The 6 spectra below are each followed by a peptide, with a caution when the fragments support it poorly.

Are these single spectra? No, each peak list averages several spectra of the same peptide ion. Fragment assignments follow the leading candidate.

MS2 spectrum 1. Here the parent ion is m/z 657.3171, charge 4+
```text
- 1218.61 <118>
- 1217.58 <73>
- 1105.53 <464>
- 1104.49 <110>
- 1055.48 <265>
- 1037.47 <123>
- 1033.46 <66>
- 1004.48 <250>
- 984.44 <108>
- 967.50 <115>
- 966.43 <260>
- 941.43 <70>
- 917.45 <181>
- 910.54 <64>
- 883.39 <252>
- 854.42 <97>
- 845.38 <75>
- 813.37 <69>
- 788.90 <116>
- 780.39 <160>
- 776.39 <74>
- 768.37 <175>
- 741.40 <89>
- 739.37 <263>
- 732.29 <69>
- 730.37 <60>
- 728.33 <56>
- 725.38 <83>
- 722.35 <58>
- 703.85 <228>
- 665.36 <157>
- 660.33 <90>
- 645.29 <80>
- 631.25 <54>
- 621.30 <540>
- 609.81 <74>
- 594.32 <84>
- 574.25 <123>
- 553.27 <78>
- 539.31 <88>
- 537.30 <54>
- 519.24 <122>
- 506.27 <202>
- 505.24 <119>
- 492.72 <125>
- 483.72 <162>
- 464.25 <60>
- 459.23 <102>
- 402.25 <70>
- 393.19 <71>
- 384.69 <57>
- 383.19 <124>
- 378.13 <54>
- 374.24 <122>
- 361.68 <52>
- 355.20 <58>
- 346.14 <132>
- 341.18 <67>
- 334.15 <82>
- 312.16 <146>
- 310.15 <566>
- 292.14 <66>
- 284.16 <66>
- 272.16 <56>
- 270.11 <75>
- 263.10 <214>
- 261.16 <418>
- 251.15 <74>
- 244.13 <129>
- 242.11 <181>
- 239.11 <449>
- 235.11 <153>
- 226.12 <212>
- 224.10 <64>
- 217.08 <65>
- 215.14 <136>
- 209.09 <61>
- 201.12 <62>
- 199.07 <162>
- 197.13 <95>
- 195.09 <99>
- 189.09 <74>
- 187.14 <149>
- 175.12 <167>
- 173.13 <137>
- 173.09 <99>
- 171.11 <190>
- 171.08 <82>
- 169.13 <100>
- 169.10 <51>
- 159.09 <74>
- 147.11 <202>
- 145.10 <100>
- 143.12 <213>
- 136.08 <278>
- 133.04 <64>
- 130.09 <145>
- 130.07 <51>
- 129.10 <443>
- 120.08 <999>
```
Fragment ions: 175.12: y1; 402.25: y3; 539.31: y4; 725.38: y5; 854.42: y6; 169.10: b2; 393.19: b4; 621.30: b6; 722.35: b7; 361.68: b7^2+; 1104.49: b19-NH3^2+; 120.08: imm(F); 133.04: imm(C(cam)); 159.09: imm(W)
Likeliest peptide: PASHVETLC(cam)NTFSSQIEWHNLR [probable]

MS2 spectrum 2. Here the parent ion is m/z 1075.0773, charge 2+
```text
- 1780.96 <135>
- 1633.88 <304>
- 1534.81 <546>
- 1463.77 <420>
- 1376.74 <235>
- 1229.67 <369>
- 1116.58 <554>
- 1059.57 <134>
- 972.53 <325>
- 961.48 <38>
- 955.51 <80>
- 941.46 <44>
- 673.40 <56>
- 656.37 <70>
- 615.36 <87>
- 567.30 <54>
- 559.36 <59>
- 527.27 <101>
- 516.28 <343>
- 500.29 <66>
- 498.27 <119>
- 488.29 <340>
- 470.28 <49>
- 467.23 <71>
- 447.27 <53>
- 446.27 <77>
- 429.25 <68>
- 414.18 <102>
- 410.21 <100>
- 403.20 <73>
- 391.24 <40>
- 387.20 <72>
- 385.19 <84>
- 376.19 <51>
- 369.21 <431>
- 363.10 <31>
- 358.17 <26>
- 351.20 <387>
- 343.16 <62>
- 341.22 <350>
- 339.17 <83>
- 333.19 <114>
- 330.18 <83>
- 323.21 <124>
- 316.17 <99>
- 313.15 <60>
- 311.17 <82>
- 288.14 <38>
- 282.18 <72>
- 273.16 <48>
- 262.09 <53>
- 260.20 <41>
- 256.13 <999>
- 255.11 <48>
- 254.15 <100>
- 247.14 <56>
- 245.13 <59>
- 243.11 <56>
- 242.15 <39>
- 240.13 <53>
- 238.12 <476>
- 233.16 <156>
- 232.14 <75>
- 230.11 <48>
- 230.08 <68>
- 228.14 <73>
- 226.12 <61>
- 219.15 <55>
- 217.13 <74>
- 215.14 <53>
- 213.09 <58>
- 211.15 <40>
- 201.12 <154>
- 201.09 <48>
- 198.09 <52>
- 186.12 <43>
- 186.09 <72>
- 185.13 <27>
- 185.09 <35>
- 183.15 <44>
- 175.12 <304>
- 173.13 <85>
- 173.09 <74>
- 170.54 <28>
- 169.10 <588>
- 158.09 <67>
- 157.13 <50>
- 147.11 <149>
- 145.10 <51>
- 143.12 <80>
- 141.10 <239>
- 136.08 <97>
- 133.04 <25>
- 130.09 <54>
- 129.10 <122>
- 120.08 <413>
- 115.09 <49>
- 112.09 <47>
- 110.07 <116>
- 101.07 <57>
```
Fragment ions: 175.12: y1; 232.14: y2; 333.19: y3; 446.27: y4; 559.36: y5; 673.40: y6; 972.53: y9; 1059.57: y10; 1116.58: y11; 1229.67: y12; 1376.74: y13; 1463.77: y14; 1534.81: y15; 1633.88: y16; 169.10: b2; 256.13: b3; 369.21: b4; 516.28: b5; 615.36: b6; 158.09: y1-NH3; 316.17: y3-NH3; 429.25: y4-NH3; 656.37: y6-NH3; 955.51: y9-NH3; 238.12: b3-H2O; 351.20: b4-H2O; 498.27: b5-H2O; 141.10: a2; 228.14: a3; 341.22: a4; 488.29: a5; 173.13: int. SL-CO; 185.09: int. SP; 201.12: int. SL; 215.14: int. LT; 219.15: int. FV-CO; 247.14: int. FV; 313.15: int. GSPA; 414.18: int. PAMN; 447.27: int. SLFV; 527.27: int. PAMNL; 112.09: imm(R-NH3); 120.08: imm(F)
Likeliest peptide: PASLFVASFIGSPAMNLLTGR [secure]

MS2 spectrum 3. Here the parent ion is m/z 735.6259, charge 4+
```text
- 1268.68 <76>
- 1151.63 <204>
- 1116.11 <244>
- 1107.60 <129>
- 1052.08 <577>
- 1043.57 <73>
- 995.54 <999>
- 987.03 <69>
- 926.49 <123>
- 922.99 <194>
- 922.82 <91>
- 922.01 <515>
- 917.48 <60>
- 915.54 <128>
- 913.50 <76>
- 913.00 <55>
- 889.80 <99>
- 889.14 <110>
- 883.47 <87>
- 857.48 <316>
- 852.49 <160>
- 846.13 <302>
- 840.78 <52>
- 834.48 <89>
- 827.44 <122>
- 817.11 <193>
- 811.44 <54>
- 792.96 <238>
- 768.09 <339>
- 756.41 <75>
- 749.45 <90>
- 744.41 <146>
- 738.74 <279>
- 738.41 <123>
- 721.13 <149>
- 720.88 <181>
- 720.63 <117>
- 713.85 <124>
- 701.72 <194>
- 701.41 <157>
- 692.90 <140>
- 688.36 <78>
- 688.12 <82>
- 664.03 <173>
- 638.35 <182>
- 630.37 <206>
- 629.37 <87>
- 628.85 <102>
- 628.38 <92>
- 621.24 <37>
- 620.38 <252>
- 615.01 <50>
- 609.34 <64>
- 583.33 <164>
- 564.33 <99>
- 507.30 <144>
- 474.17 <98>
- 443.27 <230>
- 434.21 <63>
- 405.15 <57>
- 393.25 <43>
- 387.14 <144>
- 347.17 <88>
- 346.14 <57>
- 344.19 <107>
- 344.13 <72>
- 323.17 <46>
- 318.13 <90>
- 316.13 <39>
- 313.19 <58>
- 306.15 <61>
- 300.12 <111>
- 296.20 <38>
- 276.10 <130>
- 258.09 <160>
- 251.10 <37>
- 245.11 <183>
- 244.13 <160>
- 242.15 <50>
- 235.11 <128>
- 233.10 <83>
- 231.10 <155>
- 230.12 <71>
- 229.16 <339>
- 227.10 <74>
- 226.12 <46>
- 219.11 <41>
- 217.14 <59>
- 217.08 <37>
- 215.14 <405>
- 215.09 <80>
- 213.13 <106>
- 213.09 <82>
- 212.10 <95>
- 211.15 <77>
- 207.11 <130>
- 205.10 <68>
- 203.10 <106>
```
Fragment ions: 628.38: y6; 443.27: y8^2+; 564.33: y10^2+; 628.85: y11^2+; 692.90: y12^2+; 749.45: y13^2+; 792.96: y14^2+; 857.48: y15^2+; 922.01: y16^2+; 615.01: y16^3+; 995.54: y17^2+; 664.03: y17^3+; 1052.08: y18^2+; 701.72: y18^3+; 1116.11: y19^2+; 744.41: y19^3+; 1151.63: y20^2+; 768.09: y20^3+; 817.11: y21^3+; 1268.68: y22^2+; 846.13: y22^3+; 889.14: y23^3+; 922.82: y24^3+; 913.00: y16-H2O^2+; 913.50: y16-NH3^2+; 987.03: y17-NH3^2+; 1043.57: y18-NH3^2+; 1107.60: y19-NH3^2+; 203.10: int. TE-CO; 207.11: int. SF-CO; 213.09: int. TE-H2O; 217.08: int. ES; 219.11: int. FA; 231.10: int. TE; 235.11: int. SF; 242.15: int. QL; 300.12: int. TES-H2O; 306.15: int. SFA; 313.19: int. AQL; 318.13: int. TES; 344.19: int. IET; 347.17: int. FAQ; 434.21: int. SFAQ; 629.37: y11^2+ isotope
Likeliest peptide: (ac)-MTESFAQLFEESLKEIETRPGSIVR [secure]

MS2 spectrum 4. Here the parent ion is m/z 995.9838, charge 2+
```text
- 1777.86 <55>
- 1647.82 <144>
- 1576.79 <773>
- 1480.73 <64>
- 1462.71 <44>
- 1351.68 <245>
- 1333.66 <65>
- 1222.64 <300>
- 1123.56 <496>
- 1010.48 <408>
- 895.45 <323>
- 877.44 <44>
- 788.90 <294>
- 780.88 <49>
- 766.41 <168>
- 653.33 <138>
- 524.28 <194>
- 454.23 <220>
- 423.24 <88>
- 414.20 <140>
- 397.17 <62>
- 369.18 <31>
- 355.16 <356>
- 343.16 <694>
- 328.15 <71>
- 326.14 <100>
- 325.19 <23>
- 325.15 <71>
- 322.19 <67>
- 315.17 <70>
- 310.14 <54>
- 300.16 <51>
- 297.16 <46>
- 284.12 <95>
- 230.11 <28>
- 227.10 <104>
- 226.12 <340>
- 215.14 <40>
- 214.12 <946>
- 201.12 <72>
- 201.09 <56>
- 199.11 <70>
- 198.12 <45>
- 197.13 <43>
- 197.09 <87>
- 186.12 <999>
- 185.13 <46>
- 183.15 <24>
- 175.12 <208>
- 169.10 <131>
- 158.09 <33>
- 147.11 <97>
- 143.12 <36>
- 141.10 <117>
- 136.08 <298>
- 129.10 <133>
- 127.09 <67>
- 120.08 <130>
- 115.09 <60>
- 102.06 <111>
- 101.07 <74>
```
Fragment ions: 175.12: y1; 322.19: y2; 423.24: y3; 524.28: y4; 653.33: y5; 766.41: y6; 895.45: y7; 1010.48: y8; 1123.56: y9; 1222.64: y10; 1351.68: y11; 1480.73: y12; 1777.86: y15; 214.12: b2; 343.16: b3; 414.20: b4; 158.09: y1-NH3; 877.44: y7-H2O; 1333.66: y11-H2O; 1462.71: y12-H2O; 780.88: y13-NH3^2+; 197.09: b2-NH3; 325.15: b3-H2O; 326.14: b3-NH3; 397.17: b4-NH3; 186.12: a2; 315.17: a3; 141.10: int. AP-CO; 169.10: int. AP; 199.11: int. PQ(deam)-CO; 201.09: int. EA; 227.10: int. PQ(deam); 300.16: int. VEA; 102.06: imm(E); 120.08: imm(F)
Likeliest peptide: NVEAPQ(deam)EVIDELETTFR [probable]

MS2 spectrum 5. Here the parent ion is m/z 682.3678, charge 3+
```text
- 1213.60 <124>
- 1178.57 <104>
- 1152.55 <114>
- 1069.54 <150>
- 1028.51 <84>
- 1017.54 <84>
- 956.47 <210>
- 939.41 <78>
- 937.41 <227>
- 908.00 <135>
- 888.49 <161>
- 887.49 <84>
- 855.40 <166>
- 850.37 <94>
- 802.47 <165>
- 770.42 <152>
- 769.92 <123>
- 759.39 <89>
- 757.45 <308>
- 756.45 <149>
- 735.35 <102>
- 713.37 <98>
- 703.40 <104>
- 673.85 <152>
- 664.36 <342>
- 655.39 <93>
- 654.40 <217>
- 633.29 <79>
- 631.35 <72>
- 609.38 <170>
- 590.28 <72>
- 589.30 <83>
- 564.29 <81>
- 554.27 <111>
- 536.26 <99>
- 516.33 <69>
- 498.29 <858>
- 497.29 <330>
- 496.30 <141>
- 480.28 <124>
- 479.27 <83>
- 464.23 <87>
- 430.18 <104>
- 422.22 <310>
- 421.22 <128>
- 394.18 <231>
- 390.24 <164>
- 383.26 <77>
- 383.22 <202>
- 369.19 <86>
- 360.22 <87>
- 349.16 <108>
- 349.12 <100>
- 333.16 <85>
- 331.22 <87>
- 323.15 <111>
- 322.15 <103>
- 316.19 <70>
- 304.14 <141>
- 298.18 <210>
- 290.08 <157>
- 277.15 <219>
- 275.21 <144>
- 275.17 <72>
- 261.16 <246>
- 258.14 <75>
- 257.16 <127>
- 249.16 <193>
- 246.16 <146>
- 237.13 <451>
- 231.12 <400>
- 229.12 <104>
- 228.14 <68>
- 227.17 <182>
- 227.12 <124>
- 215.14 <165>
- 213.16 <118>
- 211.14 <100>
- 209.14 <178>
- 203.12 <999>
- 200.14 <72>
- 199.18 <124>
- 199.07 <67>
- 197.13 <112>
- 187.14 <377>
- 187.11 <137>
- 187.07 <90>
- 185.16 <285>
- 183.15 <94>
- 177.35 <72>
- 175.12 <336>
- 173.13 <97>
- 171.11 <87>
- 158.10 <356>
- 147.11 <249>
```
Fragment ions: 147.11: y1; 275.21: y2; 1213.60: y10; 713.37: y12^2+; 769.92: y13^2+; 908.00: y15^2+; 231.12: b2; 394.18: b3; 203.12: a2; 770.42: y13^2+ isotope
Likeliest peptide: MVYIIIVSHGHEDYIKK [probable]

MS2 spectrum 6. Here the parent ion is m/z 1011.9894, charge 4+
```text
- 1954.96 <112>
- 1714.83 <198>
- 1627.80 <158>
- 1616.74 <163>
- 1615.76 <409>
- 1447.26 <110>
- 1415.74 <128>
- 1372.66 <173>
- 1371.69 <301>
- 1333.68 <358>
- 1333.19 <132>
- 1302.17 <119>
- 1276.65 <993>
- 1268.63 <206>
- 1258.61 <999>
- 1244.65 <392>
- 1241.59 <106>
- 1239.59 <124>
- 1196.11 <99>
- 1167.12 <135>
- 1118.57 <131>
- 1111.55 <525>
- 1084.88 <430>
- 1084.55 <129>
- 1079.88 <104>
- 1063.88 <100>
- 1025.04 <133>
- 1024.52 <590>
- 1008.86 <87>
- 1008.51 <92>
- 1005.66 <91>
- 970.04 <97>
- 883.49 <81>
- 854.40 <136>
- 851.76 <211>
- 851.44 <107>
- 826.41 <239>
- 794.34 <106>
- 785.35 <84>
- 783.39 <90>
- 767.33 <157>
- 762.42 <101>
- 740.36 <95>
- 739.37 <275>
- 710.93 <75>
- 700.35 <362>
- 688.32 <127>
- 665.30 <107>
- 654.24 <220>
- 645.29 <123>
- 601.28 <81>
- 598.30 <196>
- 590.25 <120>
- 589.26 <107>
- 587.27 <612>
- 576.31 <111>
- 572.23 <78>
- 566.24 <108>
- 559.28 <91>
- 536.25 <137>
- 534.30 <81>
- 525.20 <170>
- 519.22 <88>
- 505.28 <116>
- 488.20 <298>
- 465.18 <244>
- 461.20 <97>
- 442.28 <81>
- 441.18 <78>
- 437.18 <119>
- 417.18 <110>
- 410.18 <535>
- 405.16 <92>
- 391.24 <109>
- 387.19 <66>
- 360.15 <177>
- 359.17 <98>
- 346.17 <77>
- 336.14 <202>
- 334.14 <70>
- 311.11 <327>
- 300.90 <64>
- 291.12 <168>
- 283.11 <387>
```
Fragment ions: 391.24: y3; 505.28: y4; 576.31: y5; 739.37: y6; 854.40: y7; 1024.52: y9; 1111.55: y10; 1258.61: y11; 1371.69: y12; 1615.76: y14; 1714.83: y15; 826.41: y21^3+; 559.28: y5-NH3; 1241.59: y11-NH3; 359.17: int. NFP; 740.36: y6 isotope; 1616.74: y14 isotope
Likeliest peptide: NLDLADDSLM(ox)ETPHRIAKMYVDEIFSGLDYANFPK [uncertain]; NLDLADDSLMETPHRIAKM(ox)YVDEIFSGLDYANFPK [outside chance]
The doubt is over which residue is modified.

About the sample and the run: Origin (species): Escherichia coli. Fragmentation used: HCD.